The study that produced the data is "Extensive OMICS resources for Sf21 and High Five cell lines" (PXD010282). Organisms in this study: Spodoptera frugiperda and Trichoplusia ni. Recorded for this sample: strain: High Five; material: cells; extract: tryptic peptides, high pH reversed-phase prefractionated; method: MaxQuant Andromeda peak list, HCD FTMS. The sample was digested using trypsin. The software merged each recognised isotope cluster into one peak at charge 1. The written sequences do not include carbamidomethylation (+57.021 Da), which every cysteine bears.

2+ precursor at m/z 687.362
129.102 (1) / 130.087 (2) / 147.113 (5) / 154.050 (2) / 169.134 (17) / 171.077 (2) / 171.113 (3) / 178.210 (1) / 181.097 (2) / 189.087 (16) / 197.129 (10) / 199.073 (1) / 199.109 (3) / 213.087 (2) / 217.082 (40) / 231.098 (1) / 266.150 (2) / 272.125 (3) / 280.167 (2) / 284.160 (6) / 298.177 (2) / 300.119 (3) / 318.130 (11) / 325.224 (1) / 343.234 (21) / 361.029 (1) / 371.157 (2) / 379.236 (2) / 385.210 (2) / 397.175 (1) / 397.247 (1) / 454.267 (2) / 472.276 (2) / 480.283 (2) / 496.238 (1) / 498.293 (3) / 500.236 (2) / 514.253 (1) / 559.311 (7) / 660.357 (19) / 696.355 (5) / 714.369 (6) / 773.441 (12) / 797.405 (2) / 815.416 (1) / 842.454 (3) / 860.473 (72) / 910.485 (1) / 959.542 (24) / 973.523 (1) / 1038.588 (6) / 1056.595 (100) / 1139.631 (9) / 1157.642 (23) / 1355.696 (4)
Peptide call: SETPVSLTSEPVK
Match confidence: 0.99
Molecular formula: C59H100N14O23
Theoretical neutral mass: 1372.7086 Da
Explained intensity: 95%
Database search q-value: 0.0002
From protein: Nesprin-1-like isoform X1 (LOC113497210, A0A7E5VVT2)
Protein positions: 12639-12651
Precursor neutral mass: 1372.709 Da
Order not shown by the fragments: S1-E2, P11-V12
Fragment matches:
mz,ion
1056.595,y10+
860.473,y8+
217.082,b2+
959.542,y9+
1157.642,y11+
343.234,y3+
660.357,y6+
169.134,int PV-CO
189.087,a2+
773.441,y7+
318.130,b3+
197.129,int PV
1139.631,y11-H2O+
559.311,y5+
714.369,b7+
284.160,int PVS
1038.588,y10-H2O+
696.355,b7-H2O+
147.113,y1+
300.119,b3-H2O+
199.109,int TP
498.293,int PVSLT
171.113,int TP-CO
797.405,b8-H2O+
280.167,int TPV-H2O
266.150,int PVS-H2O
181.097,int TP-H2O
298.177,int TPV
213.087,int ET-H2O
472.276,y4+
385.210,int TPVS
130.087,y1-NH3+
454.267,y4-H2O+
397.247,int PVSL
129.102,y1-H2O+
397.175,b4-H2O+
815.416,b8+
514.253,b5+
325.224,y3-H2O+
231.098,int ET
199.073,b2-H2O+
496.238,b5-H2O+